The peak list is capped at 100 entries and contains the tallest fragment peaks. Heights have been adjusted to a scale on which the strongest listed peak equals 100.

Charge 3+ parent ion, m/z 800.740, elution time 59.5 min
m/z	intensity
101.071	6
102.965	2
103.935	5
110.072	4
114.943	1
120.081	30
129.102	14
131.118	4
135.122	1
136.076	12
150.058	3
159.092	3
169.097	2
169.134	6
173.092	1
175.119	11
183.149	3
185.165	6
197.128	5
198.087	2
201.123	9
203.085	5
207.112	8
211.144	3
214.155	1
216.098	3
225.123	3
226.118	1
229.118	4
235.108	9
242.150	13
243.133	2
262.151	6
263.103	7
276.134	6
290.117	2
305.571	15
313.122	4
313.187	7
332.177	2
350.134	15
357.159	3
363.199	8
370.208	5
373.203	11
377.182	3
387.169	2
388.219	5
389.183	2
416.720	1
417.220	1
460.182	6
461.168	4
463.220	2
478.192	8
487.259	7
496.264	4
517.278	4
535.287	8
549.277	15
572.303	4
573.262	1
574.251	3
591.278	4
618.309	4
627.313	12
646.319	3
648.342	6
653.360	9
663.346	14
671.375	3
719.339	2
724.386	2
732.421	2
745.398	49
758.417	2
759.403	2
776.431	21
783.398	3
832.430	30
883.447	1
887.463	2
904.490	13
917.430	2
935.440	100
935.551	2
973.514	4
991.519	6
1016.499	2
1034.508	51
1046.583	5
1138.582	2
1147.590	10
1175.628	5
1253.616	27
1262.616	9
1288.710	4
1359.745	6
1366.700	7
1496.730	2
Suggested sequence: KSATFQIQSFDIVCSPVWTSR
Match probability: 99%
Modified residues: none
Elemental formula: C108H166N28O32S
Calculated monoisotopic mass: 2399.1944 Da
Cleavages seen: 17 of 20
Protein: Collagen alpha-1(XII) chain (Col12a1, Q60847)
Residues: 2699-2719
Protein's organism: Mus musculus
Residues the ladder does not order: K1-T4
Peaks accounted for: 175.12 = y1 +R, 262.15 = y2 +S, 363.20 = y3 +T, 549.28 = y4 +W, 648.34 = y5 +V, 745.40 = y6 +P, 373.20 = y6 2+, 832.43 = y7 +S, 416.72 = y7 2+, 935.44 = y8 +C, 1034.51 = y9 +V, 1147.59 = y10 +I, 1262.62 = y11 +D, 1496.73 = y13 +SF, 388.22 = b4, 535.29 = b5 +F, 663.35 = b6 +Q, 332.18 = b6 2+, 776.43 = b7 +I, 904.49 = b8 +Q, 991.52 = b9 +S, 496.26 = b9 2+, 1138.58 = b10 +F, 1253.62 = b11 +D, 627.31 = b11 2+, 1366.70 = b12 +I, 917.43 = y8-H2O, 1016.50 = y9-H2O, 370.21 = b4-H2O, 517.28 = b5-H2O, 646.32 = b6-NH3, 758.42 = b7-H2O, 759.40 = b7-NH3, 887.46 = b8-NH3, 973.51 = b9-H2O, 487.26 = b9-H2O 2+, 618.31 = b11-H2O 2+, 724.39 = b13-H2O 2+, 169.13 = internal PV-CO, 173.09 = internal AT, 197.13 = internal PV, 198.09 = internal QS-H2O, 201.12 = internal DI-CO, 203.09 = internal VC, 207.11 = internal SF-CO, 214.16 = internal QI-CO, 216.10 = internal QS, 229.12 = internal DI, 235.11 = internal SF, 242.15 = internal QI, 263.10 = internal FD, 276.13 = internal FQ, 290.12 = internal VCS, 350.13 = internal SFD, 377.18 = internal TFQ, 387.17 = internal VCSP, 463.22 = internal SFDI, 478.19 = internal QSFD, 101.07 = imm(Q), 120.08 = imm(F), 159.09 = imm(W), 417.22 = y7 2+ M+1

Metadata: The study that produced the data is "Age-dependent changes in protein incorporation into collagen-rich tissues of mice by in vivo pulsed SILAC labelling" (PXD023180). Organism of origin: Mus musculus. The proteins underwent trypsin digestion. Precursors were fragmented using HCD.